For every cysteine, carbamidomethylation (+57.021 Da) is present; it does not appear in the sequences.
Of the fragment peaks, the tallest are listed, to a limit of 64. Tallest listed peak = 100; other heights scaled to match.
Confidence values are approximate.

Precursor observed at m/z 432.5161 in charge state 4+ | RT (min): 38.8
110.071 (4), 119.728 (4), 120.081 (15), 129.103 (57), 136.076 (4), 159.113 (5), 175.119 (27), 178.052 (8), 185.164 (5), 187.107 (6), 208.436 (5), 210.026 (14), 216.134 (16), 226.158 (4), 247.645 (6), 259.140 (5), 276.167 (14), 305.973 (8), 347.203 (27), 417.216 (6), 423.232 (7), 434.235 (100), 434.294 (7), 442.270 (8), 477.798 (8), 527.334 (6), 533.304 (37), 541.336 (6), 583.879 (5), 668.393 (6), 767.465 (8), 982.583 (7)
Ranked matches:
1. VSKPTLKEVVIVSATR | 99%
Modifications: none | Molecular formula: C77H139N21O23 | Calculated monoisotopic mass: 1726.0353 Da | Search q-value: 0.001 | Protein: Acetyl-CoA acetyltransferase, mitochondrial (ACAT1, P24752) | Position in protein: 34-49 | Taxon: Homo sapiens | Termini: one end was not made by the enzyme
Explained peaks: 175.119 (y1), 276.167 (y2), 347.203 (y3), 434.235 (y4), 533.304 (y5), 187.107 (b2), 442.270 (b8 2+), 982.583 (b9), 541.336 (b10 2+), 259.140 (y2-NH3), 159.113 (a2), 216.134 (internal SK), 668.393 (internal PTLKEV)

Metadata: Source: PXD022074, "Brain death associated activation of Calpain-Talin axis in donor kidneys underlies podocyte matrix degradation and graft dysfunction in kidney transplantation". The sample was sourced from Homo sapiens. The study asks whether proteolytic degradation of podocyte cytoskeletal proteins in kidneys donated after brain death relates to post-transplant graft dysfunction. Pooled donor kidney biopsies from suboptimal and good outcome groups were separated by SDS-PAGE, and gel lanes were cut into slices for protein topography and migration analysis (PROTOMAP). Each pool was run in two aliquot lanes. For digestion, trypsin was used. Data acquired on Q Exactive HF.